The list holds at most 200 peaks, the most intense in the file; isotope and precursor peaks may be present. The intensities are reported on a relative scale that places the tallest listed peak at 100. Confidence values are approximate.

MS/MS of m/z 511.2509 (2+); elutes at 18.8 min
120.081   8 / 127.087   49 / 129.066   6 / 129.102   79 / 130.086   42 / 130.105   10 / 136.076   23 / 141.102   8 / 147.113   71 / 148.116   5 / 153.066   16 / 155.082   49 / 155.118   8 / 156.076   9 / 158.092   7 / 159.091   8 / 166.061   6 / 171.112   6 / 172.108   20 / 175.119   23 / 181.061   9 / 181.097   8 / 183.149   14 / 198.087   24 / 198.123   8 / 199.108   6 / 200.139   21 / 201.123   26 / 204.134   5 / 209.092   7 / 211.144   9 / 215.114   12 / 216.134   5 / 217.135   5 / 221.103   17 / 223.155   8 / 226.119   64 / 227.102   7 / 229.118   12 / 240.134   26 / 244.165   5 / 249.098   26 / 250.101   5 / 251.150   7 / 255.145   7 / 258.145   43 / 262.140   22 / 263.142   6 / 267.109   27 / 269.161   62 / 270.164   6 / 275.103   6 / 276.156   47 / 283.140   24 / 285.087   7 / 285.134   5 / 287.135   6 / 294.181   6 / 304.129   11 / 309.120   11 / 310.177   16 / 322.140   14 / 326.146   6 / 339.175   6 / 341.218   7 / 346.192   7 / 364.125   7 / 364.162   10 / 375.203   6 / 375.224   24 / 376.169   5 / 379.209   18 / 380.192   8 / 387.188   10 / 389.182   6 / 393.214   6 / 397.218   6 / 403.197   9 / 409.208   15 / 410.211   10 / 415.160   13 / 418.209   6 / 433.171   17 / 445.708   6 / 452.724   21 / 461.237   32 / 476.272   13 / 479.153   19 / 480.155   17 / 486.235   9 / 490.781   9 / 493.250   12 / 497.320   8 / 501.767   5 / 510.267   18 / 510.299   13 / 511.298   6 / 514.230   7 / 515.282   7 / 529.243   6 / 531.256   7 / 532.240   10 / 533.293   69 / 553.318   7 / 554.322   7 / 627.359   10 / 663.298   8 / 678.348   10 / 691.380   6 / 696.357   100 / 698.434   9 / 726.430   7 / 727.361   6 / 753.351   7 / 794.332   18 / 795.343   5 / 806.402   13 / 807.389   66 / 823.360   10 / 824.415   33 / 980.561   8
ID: [+43.0058]-GPQYGTVEK
Confidence in the match: 99%
Close rivals: none
Mods: carbamylation on the N-terminus | Molecular formula: C44H68N12O16 | Calculated monoisotopic mass: 1020.4876 Da | Bonds covered: 8 of 8 | From protein: Protein kinase C and casein kinase substrate in neurons protein 2 (PACSIN2, Q9UNF0) | Position in protein: 73-81 | Species: Homo sapiens
Peak identities: 147.113 is y1, 276.156 is y2, 375.224 is y3, 476.272 is y4, 533.293 is y5, 696.357 is y6, 824.415 is y7, 461.237 is y8++, 198.087 is b2, 326.146 is b3, 129.102 is y1-H2O, 130.086 is y1-NH3, 258.145 is y2-H2O, 515.282 is y5-H2O, 678.348 is y6-H2O, 806.402 is y7-H2O, 807.389 is y7-NH3, 452.724 is y8-NH3++, 309.120 is b3-NH3, 304.129 is int(YGT-H2O), 322.140 is int(YGT), 387.188 is int(GTVE), 389.182 is int(PQY), 136.076 is immonium Y, 130.105 is y1-H2O isotope, 148.116 is y1 isotope

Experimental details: Sampled organism(s): Homo sapiens. Conditions of this sample: clinical group: histologically normal; time: adult; material: monocytes; extract: basic reversed-phase peptide fractionation; method: basic reversed-phase fractionation, LTQ Orbitrap Elite; fraction: 08. Peptides were generated by digestion with trypsin. Note that fragmentation was by HCD.